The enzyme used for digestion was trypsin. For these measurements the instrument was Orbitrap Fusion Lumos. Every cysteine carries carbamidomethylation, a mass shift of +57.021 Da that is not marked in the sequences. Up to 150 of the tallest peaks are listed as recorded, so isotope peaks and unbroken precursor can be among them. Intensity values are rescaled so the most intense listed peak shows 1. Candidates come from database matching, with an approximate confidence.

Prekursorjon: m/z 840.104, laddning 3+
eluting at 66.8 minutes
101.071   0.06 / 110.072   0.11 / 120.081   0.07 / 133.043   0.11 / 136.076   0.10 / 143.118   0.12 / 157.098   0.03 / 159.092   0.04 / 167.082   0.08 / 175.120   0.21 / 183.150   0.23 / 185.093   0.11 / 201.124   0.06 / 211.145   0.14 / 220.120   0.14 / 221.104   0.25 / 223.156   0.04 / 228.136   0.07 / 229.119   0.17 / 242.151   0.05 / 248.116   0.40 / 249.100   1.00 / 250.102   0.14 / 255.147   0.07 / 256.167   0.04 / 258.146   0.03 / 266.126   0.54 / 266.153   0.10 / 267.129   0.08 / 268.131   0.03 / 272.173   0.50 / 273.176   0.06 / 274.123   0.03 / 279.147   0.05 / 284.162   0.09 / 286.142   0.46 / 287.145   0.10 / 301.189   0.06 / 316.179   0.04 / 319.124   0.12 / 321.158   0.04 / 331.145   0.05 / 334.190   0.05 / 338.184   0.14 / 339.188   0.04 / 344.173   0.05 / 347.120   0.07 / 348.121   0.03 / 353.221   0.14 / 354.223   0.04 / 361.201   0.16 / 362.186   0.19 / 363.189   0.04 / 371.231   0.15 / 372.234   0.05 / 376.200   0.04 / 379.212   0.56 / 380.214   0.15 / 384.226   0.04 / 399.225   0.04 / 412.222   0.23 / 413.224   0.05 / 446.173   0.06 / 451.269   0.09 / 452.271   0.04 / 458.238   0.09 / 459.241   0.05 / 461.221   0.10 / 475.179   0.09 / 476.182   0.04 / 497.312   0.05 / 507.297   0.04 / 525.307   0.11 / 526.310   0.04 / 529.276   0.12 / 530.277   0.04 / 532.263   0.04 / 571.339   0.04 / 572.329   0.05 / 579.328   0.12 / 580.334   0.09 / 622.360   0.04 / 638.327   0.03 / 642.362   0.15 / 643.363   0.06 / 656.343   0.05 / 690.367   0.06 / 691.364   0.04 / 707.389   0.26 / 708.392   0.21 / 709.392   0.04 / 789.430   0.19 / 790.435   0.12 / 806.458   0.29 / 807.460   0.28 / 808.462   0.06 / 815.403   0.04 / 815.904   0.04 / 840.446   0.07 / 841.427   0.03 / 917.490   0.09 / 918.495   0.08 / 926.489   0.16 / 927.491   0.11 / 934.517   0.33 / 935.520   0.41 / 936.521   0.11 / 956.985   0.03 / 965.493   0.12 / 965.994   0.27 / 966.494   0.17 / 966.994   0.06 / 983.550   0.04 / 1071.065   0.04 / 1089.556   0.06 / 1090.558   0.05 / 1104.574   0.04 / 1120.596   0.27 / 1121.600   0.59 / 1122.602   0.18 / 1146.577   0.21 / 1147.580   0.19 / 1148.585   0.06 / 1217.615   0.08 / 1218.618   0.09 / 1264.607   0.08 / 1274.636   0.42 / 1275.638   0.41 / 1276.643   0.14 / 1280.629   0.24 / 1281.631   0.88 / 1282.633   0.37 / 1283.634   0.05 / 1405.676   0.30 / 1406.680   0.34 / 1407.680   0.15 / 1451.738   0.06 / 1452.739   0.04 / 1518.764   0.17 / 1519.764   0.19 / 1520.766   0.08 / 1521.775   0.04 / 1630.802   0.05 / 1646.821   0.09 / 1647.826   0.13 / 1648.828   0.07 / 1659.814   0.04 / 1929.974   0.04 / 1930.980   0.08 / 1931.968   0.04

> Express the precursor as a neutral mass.
The calculation (m/z − 1.00728) × 3 returns 2517.290 Da.

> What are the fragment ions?
101.071 (a1); 110.072 (imm H); 120.081 (imm F); 136.076 (imm Y); 157.098 (PS-CO internal); 167.082 (PS-H2O internal); 175.120 (y1); 183.150 (IP-CO internal); 185.093 (PS internal); 211.145 (IP internal); 228.136 (VQ internal); 242.151 (QL internal); 248.116 (b2-H2O); 249.100 (b2-NH3); 250.102 (b2-NH3 13C); 255.147 (y2-NH3); 266.126 (b2); 266.153 (PSV-H2O internal); 267.129 (b2 13C); 268.131 (b2 13C2); 272.173 (y2); 273.176 (y2 13C); 284.162 (PSV internal); 361.201 (b3-H2O); 362.186 (b3-NH3); 363.189 (b3-NH3 13C); 379.212 (b3); 380.214 (b3 13C); 412.222 (PSVQ internal); 413.224 (PSVQ internal 13C); 458.238 (y4); 459.241 (y4 13C); 525.307 (PSVQL internal); 526.310 (PSVQL internal 13C); 529.276 (y5); 530.277 (y5 13C); 571.339 (b5-H2O); 572.329 (b5-NH3); 622.360 (PIPSVQ internal); 642.362 (y6); 643.363 (y6 13C); 789.430 (y7); 790.435 (y7 13C); 815.403 (y15-NH3^2+); 815.904 (y15-NH3^2+ 13C); 926.489 (y8); 927.491 (y8 13C); 956.985 (y18-NH3^2+); 965.493 (y18^2+); 965.994 (y18^2+ 13C); 966.494 (y18^2+ 13C2); 966.994 (y18^2+ 13C3); 1089.556 (y9); 1090.558 (y9 13C); 1146.577 (y10); 1147.580 (y10 13C); 1148.585 (y10 13C2); 1217.615 (y11); 1218.618 (y11 13C); 1274.636 (y12); 1275.638 (y12 13C); 1276.643 (y12 13C2); 1405.676 (y13); 1406.680 (y13 13C); 1407.680 (y13 13C2); 1518.764 (y14); 1519.764 (y14 13C); 1520.766 (y14 13C2); 1521.775 (y14 13C3); 1646.821 (y15); 1647.826 (y15 13C); 1648.828 (y15 13C2); 1929.974 (y18); 1930.980 (y18 13C); 1931.968 (y18 13C2)

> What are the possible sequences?
* QHIPIPSVQLMGAGYHFLAGEPR | near certain, 99%

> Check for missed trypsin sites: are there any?
None were missed.